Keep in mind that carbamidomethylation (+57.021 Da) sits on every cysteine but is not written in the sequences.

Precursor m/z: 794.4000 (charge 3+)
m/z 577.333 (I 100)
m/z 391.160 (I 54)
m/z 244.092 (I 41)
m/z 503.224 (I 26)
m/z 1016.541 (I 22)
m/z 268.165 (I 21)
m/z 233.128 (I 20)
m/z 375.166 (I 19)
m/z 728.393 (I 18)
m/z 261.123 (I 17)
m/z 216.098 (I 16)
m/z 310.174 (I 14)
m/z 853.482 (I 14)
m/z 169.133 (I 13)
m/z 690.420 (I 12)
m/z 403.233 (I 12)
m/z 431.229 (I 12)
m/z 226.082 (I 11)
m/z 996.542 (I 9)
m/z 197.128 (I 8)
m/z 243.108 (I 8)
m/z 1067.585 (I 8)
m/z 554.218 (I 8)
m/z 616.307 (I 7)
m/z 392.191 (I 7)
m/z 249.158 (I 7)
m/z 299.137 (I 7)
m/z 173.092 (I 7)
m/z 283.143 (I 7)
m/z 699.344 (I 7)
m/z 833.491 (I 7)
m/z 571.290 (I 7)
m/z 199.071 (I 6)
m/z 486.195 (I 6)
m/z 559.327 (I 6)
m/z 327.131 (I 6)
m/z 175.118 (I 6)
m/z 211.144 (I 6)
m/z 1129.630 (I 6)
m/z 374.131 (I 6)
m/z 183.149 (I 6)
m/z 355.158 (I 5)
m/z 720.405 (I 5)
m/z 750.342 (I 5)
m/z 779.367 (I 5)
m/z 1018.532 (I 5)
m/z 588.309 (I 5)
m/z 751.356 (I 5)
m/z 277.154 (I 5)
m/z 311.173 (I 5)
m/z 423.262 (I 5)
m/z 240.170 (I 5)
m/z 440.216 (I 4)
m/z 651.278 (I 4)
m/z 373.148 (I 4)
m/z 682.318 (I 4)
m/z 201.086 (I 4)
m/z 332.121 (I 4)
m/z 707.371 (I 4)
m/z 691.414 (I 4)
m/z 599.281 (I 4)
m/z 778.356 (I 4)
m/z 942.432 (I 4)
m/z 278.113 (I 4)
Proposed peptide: NEFYPVPYNQLYYIPGLYK, probability 0.99
PTMs: none; Theoretical neutral mass: 2380.1780 Da; Explained intensity: 76%; Measured neutral mass: 2380.178 Da; Order not fixed by the main ion series: N1-E2, P7-Q10, P15-G16, Y18-K19
Marked peaks:
m/z 577.333 (I 100) = y5
m/z 391.160 (I 54) = b3
m/z 244.092 (I 41) = b2
m/z 503.224 (I 26) = int. PYNQ
m/z 1016.541 (I 22) = y8
m/z 268.165 (I 21) = int. IPG
m/z 233.128 (I 20) = int. YP-28
m/z 375.166 (I 19) = int. PYN
m/z 728.393 (I 18) = ?
m/z 261.123 (I 17) = int. YP
m/z 216.098 (I 16) = a2
m/z 310.174 (I 14) = y2
m/z 853.482 (I 14) = y7
m/z 169.133 (I 13) = int. PV-28
m/z 690.420 (I 12) = y6
m/z 403.233 (I 12) = ?
m/z 431.229 (I 12) = int. YIPG
m/z 226.082 (I 11) = b2-18
m/z 996.542 (I 9) = ?
m/z 197.128 (I 8) = int. PV
m/z 243.108 (I 8) = int. NQ
m/z 1067.585 (I 8) = ?
m/z 554.218 (I 8) = b4
m/z 616.307 (I 7) = int. PYNQL
m/z 392.191 (I 7) = ?
m/z 249.158 (I 7) = int. LY-28
m/z 299.137 (I 7) = int. YY-28
m/z 173.092 (I 7) = ?
m/z 283.143 (I 7) = ?
m/z 699.344 (I 7) = int. PVPYNQ
m/z 833.491 (I 7) = ?
m/z 571.290 (I 7) = int. PVPYN
m/z 199.071 (I 6) = ?
m/z 486.195 (I 6) = ?
m/z 559.327 (I 6) = ?
m/z 327.131 (I 6) = int. YY
m/z 175.118 (I 6) = ?
m/z 211.144 (I 6) = int. IP
m/z 1129.630 (I 6) = y9
m/z 374.131 (I 6) = b3-17
m/z 183.149 (I 6) = int. IP-28
m/z 355.158 (I 5) = ?
m/z 720.405 (I 5) = ?
m/z 750.342 (I 5) = b6
m/z 779.367 (I 5) = int. PYNQLY
m/z 1018.532 (I 5) = ?
m/z 588.309 (I 5) = ?
m/z 751.356 (I 5) = ?
m/z 277.154 (I 5) = int. LY
m/z 311.173 (I 5) = ?
m/z 423.262 (I 5) = y3
m/z 240.170 (I 5) = ?
m/z 440.216 (I 4) = int. LYY
m/z 651.278 (I 4) = b5
m/z 373.148 (I 4) = b3-18
m/z 682.318 (I 4) = ?
m/z 201.086 (I 4) = ?
m/z 332.121 (I 4) = ?
m/z 707.371 (I 4) = ?
m/z 691.414 (I 4) = ?
m/z 599.281 (I 4) = ?
m/z 778.356 (I 4) = ?
m/z 942.432 (I 4) = ?
m/z 278.113 (I 4) = int. YN

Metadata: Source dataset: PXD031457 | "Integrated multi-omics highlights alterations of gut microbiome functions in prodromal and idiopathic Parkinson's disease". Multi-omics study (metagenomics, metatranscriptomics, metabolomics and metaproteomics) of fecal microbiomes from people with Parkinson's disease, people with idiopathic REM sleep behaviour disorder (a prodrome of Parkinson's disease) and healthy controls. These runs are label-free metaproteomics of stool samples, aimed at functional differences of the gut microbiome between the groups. The sample: organism: human gut metagenome; material: feces. The peptides result from digestion with trypsin. The instrument was Q Exactive HF.